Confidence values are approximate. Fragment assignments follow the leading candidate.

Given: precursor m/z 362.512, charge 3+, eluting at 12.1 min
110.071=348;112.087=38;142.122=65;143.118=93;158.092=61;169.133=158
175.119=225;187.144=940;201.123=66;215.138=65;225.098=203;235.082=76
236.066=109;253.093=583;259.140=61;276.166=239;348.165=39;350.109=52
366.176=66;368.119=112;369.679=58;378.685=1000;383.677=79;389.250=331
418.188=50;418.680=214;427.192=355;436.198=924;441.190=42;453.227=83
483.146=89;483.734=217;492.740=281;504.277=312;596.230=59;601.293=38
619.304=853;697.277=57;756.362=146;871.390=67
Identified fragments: 175.119 y1 | 276.166 y2 | 389.250 y3 | 504.277 y4 | 619.304 y5 | 756.362 y6 | 378.685 y6 2+ | 871.390 y7 | 436.198 y7 2+ | 492.740 y8 2+ | 215.138 b2 | 697.277 b6 | 158.092 y1-NH3 | 259.140 y2-NH3 | 601.293 y5-H2O | 369.679 y6-H2O 2+ | 427.192 y7-H2O 2+ | 483.734 y8-H2O 2+ | 187.144 a2 | 225.098 DH-CO internal | 253.093 DH internal | 366.176 LDH internal | 368.119 DHD internal | 483.146 DHDD internal | 110.071 imm. H | 112.087 imm. R-NH3
Plausible peptides: {"TLDHDDLTR": 0.99}
PTMs: none; Formula: C44H72N14O18; Calculated monoisotopic mass: 1084.5149 Da; Bond coverage: 8 of 8; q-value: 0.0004; From protein: Protein-methionine-sulfoxide reductase catalytic subunit MsrP (msrP, Q8XB74); Protein positions: 125-133; Taxon: Escherichia coli

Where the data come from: Material from Escherichia coli was analysed. Digestion protease: trypsin. The mass spectrometer used for acquisition was Orbitrap Astral.